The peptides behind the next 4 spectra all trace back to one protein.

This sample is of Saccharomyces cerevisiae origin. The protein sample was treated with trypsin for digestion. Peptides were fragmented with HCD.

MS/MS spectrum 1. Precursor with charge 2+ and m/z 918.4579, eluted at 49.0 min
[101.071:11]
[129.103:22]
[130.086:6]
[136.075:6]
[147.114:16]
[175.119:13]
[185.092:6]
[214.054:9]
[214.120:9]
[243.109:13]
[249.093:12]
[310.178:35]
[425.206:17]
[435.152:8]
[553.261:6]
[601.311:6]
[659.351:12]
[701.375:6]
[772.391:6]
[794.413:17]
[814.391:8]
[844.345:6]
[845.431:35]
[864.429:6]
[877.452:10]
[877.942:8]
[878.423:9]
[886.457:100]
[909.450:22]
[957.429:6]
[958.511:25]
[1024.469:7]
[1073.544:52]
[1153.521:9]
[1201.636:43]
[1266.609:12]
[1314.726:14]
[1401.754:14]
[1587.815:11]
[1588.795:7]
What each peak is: 175.119 [y1], 659.351 [y5], 845.431 [y6], 958.511 [y7], 1073.544 [y8], 1201.636 [y9], 601.311 [y9++], 1314.726 [y10], 1401.754 [y11], 701.375 [y11++], 1587.815 [y13], 794.413 [y13++], 249.093 [b2], 435.152 [b4], 185.092 [b2-CH4SO], 886.457 [precursor-CH4SO++], 909.450 [precursor-H2O++], 101.071 [imm Q]
Candidate peptides:
* TM[+15.9949]GESIKDIWNEQIR (confident)

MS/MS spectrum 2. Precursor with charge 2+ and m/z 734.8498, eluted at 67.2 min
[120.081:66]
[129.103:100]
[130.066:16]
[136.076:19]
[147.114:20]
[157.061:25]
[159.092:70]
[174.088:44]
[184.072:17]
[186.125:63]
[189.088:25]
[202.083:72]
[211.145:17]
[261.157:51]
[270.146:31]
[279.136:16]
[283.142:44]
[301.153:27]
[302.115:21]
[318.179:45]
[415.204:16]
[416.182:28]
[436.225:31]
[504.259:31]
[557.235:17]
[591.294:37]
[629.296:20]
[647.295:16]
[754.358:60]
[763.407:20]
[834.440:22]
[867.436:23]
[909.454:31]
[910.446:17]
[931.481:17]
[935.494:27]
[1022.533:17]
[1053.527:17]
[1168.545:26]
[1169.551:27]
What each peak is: 261.157 [y2], 318.179 [y3], 504.259 [y4], 591.294 [y5], 754.358 [y6], 867.436 [y7], 1053.527 [y8], 1168.545 [y9], 202.083 [b2], 301.153 [b3], 416.182 [b4], 184.072 [b2-H2O], 283.142 [b3-H2O], 174.088 [a2], 186.125 [internal GK], 302.115 [internal DW], 415.204 [internal DWI], 136.076 [imm Y], 159.092 [imm W], 1169.551 [y9 iso1]
Candidate peptides:
* NSVDWIYSWGKN (confident)

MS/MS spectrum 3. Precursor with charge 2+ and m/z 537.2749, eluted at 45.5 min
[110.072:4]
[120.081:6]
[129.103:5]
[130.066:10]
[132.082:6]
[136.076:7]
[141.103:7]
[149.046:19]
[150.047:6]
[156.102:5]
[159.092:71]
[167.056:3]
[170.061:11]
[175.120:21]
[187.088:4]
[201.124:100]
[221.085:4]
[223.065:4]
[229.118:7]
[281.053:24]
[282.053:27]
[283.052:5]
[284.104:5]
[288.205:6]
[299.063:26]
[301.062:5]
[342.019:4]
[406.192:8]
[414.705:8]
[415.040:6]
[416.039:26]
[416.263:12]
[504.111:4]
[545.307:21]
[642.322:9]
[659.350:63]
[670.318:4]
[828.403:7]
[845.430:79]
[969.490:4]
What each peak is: 175.120 [y1], 288.205 [y2], 416.263 [y3], 545.307 [y4], 659.350 [y5], 845.430 [y6], 229.118 [b2], 642.322 [y5-NH3], 828.403 [y6-NH3], 414.705 [y6-NH3++], 201.124 [a2], 159.092 [imm W]
Candidate peptides:
* DIWNEQIR (confident)

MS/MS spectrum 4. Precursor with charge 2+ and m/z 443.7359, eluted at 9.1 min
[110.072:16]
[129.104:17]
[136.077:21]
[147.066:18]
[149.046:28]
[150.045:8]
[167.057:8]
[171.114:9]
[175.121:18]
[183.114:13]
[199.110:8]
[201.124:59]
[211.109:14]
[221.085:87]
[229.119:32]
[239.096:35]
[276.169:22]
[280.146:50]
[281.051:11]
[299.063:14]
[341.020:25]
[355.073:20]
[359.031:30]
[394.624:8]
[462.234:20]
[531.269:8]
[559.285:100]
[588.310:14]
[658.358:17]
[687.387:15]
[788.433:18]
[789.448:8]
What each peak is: 175.121 [y1], 276.169 [y2], 462.234 [y4], 559.285 [y5], 280.146 [y5++], 658.358 [y6], 229.119 [b2], 211.109 [b2-H2O], 201.124 [a2]
Candidate peptides:
* EVVPGETR (confident)

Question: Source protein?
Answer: MICOS complex subunit MIC12 (MIC12, P38341).

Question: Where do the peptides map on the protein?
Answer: EVVPGETR (57-64), TMGESIKDIWNEQIR (80-94), DIWNEQIR (87-94), NSVDWIYSWGKN (95-106).

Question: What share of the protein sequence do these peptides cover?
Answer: Of 106 residues, they cover 35 (33%).